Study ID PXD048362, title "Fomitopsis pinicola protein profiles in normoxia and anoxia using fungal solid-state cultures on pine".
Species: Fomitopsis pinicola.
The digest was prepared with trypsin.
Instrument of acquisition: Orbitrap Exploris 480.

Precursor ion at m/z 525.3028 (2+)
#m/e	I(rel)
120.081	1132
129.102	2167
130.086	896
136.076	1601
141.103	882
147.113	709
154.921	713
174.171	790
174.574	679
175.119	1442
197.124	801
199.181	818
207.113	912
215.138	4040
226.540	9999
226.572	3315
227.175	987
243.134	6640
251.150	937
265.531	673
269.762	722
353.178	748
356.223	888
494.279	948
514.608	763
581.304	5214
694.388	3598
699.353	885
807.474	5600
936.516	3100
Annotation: 175.12 [y1+ +R] | 494.28 [y4+ +ATF] | 581.30 [y5+ +S] | 694.39 [y6+ +L] | 807.47 [y7+ +L] | 936.52 [y8+ +E] | 243.13 [b2+ +IE] | 356.22 [b3+ +L] | 215.14 [a2+] | 199.18 [int. LL-CO] | 227.18 [int. LL] | 120.08 [imm F]
Candidate peptides:
1. IELLSATFR (secure)
Modifications: none
Molecular formula: C48H80N12O14
Calculated mass: 1048.5917 Da
Share of listed intensity explained: 55%
Protein: J domain-containing protein (FOMPIDRAFT_1163660, S8E3M0)
Measured neutral mass: 1048.591 Da